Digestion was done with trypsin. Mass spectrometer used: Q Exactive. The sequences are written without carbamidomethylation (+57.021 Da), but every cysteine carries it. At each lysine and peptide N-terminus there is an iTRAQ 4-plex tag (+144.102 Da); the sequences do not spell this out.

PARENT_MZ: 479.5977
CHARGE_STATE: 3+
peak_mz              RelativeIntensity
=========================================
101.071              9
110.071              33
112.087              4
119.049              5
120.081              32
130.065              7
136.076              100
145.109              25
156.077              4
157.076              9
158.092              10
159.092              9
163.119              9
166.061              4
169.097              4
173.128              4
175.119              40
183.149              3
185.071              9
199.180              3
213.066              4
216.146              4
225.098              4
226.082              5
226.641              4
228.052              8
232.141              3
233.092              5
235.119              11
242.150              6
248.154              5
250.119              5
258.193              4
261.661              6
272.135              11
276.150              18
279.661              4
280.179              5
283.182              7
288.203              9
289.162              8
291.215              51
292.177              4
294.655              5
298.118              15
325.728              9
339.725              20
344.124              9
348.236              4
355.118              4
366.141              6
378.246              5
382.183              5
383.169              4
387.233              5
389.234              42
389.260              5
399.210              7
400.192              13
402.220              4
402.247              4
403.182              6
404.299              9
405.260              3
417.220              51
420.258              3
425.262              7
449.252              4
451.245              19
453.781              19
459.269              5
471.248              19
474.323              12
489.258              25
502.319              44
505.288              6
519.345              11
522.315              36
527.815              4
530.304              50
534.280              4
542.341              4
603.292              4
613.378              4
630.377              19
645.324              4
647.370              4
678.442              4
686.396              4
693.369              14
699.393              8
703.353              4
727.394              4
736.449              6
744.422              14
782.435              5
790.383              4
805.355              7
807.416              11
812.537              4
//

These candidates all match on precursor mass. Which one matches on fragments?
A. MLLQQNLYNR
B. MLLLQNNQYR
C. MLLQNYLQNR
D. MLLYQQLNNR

C, namely MLLQNYLQNR. Compare the matched b and y ions: 7 for A, 4 for B, 11 for C and 5 for D.

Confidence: high
Fragment annotation: 101.071: imm Q, 112.087: imm R-NH3, 136.076: imm Y, 145.109: tag ion, 158.092: y1-NH3, 175.119: y1, 242.150: internal-LQ, 248.154: a1, 272.135: y2-NH3, 276.150: b1, 289.162: y2, 389.234: b2, 399.210: y3-H2O, 400.192: y3-NH3, 417.220: y3, 474.323: a3, 502.319: b3, 530.304: y4, 630.377: b4, 693.369: y5, 727.394: b5-NH3, 744.422: b5, 790.383: y6-NH3, 807.416: y6